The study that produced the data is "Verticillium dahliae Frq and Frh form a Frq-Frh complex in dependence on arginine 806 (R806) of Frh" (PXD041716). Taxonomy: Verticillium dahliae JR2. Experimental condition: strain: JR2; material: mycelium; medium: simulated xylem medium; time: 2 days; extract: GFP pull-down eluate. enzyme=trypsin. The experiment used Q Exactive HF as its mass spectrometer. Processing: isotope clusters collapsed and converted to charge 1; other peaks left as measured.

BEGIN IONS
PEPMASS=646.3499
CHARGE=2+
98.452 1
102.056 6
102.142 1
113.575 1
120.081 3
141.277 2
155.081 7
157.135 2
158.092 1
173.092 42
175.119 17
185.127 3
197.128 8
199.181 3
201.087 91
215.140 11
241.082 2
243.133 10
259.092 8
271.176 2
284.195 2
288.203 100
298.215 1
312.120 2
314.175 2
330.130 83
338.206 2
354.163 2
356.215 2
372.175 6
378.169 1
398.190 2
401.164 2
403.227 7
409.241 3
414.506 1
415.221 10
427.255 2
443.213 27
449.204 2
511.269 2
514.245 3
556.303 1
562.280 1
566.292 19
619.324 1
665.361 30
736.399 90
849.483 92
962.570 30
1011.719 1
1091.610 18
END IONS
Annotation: 102.056 = imm. E | 157.135 = internal-IA-CO | 158.092 = y1-NH3 | 173.092 = a2 | 175.119 = y1 | 185.127 = internal-IA | 201.087 = b2 | 215.140 = internal-EI-CO | 241.082 = internal-EE-H2O | 243.133 = internal-EI | 259.092 = internal-EE | 271.176 = y2-NH3 | 284.195 = internal-IAV | 288.203 = y2 | 298.215 = internal-IIA | 312.120 = b3-H2O | 330.130 = b3 | 338.206 = internal-EII-H2O | 354.163 = internal-EEI-H2O | 356.215 = internal-EII | 372.175 = internal-EEI | 378.169 = internal-VYD | 403.227 = y3 | 415.221 = a4 | 427.255 = internal-EIIA | 443.213 = b4 | 449.204 = internal-AVYD | 556.303 = b5 | 566.292 = y4 | 665.361 = y5 | 736.399 = y6 | 849.483 = y7 | 962.570 = y8 | 1091.610 = y9
Proposed peptide: AEEIIAVYDIR, 99%
Mods: none; Error: +2.5 ppm; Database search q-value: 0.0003; Protein match: Thiamine thiazole synthase (thi4, U6EAH4); Protein positions: 320-330; Organism: Verticillium dahliae; Precursor neutral mass: 1290.685 Da